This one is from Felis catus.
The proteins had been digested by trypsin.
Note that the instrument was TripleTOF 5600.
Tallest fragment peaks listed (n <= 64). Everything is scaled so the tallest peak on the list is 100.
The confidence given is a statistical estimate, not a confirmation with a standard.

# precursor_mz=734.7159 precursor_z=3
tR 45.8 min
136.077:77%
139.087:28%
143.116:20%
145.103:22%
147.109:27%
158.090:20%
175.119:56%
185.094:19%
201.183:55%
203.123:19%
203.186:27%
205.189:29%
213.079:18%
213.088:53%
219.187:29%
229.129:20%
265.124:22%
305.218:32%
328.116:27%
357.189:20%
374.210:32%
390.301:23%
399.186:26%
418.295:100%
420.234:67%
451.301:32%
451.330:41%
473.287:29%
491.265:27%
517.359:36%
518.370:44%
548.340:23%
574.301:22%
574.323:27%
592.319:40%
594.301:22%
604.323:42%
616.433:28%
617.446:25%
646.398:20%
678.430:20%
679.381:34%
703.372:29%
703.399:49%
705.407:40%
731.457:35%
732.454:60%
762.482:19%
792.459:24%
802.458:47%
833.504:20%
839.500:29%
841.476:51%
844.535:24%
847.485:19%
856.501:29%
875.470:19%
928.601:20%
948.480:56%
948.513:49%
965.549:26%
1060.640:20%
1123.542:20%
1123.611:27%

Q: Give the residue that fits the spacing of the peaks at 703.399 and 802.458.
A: gap=99.059; residue=valine (V); residue mass=99.068

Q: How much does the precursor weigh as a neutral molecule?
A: 2201.126 Da, from (m/z − 1.00728) × 3.

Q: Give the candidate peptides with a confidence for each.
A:
* [iTRAQ8plex]-DATLQDMGTYVVMVGAAR: almost certain

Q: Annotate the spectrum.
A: imm Y 136.08, b1 420.23, y1 175.12, b6 948.48, y9-NH3 948.51, y7 703.40, y8 802.46, y6 604.32, b3 592.32, b4 705.41, y4 374.21, y5 473.29, b3-H2O 574.32, y11 1123.61, y4-NH3 357.19, y1-NH3 158.09, y2-NH3 229.13